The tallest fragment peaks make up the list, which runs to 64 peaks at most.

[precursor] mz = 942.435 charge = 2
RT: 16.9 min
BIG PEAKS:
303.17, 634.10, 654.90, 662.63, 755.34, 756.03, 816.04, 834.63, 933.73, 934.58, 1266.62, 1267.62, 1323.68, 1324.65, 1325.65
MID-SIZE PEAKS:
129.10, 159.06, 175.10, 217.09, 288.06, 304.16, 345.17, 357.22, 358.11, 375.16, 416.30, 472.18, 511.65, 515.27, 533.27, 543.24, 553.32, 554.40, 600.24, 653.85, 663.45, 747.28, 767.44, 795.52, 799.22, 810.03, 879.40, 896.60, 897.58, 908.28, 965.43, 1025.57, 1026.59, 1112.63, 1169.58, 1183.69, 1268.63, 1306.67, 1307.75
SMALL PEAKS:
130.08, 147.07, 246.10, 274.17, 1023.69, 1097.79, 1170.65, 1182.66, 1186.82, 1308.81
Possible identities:
1) TDASWGPGSETNQHIGAR (confidence 99%)
Formula: C78H118N26O29 | Explained intensity: 59% | Cleavages seen: 15 of 17 | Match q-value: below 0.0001 | Source protein: Ubiquitin carboxyl-terminal hydrolase 54 (Usp54, Q8BL06) | Residues: 1442-1459 | Taxon: Mus musculus | Neutral mass: 1882.855 Da | Stretches of unproven order: T1-D2, N12-Q13
Annotation: 175.10 (y1); 246.10 (y2); 303.17 (y3); 416.30 (y4); 553.32 (y5); 795.52 (y7); 896.60 (y8); 1025.57 (y9); 1112.63 (y10); 1169.58 (y11); 1266.62 (y12); 634.10 (y12^2); 1323.68 (y13); 662.63 (y13^2); 755.34 (y14^2); 834.63 (y16^2); 217.09 (b2); 288.06 (b3); 375.16 (b4); 879.40 (y8-NH3); 1306.67 (y13-NH3); 357.22 (b4-H2O); 543.24 (b5-H2O); 600.24 (b6-H2O); 533.27 (a5); 933.73 (prec-H2O^2); 159.06 (W immonium); 554.40 (y5 13C); 897.58 (y8 13C); 1026.59 (y9 13C); 1170.65 (y11 13C); 1267.62 (y12 13C)

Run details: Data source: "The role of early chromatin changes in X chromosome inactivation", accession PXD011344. Taxonomy: Mus musculus. Sample conditions: strain: TX1072 female embryonic stem cell line or derived clone; material: embryonic stem cell nuclear extract; extract: anti-FLAG immunoprecipitation, on-bead digest. The protein sample was treated with trypsin for digestion. Acquisition details: instrument Orbitrap Fusion, fragmentation HCD. Fragment m/z values are accurate only to about 0.5.